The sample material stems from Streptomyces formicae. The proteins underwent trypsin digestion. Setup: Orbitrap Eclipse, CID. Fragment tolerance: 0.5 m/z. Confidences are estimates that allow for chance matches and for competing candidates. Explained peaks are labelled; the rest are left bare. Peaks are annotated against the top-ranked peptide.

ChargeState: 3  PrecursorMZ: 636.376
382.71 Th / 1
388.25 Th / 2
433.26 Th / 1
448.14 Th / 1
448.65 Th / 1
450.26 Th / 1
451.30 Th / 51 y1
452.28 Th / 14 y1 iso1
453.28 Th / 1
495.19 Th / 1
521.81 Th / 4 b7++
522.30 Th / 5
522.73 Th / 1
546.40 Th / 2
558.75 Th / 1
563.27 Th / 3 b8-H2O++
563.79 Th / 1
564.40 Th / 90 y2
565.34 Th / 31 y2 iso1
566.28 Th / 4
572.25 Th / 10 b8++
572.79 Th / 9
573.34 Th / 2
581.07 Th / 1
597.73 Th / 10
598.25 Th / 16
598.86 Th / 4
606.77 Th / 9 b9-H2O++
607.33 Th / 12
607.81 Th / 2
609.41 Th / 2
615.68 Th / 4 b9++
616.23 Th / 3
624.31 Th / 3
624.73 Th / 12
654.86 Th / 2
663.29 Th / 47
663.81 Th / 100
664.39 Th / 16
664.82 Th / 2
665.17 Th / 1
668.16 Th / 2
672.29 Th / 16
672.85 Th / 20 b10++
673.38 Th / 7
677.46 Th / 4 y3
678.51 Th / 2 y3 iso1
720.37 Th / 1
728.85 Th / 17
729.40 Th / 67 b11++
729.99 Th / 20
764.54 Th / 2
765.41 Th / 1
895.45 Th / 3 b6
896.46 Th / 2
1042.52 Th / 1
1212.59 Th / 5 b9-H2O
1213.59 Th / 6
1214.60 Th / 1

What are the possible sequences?
(+304.21)-TDGLGFFTSILK(+304.21)
Probability correct: 99%

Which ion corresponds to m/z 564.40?
That peak, m/z 564.40, is y2: the last 2 residues (LK), charge 1+.

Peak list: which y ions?
y1, y2 and y3.

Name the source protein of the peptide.
Phosphoribosylformylglycinamidine synthase subunit PurQ (purQ, A0A291QBR7), residues 210 to 221.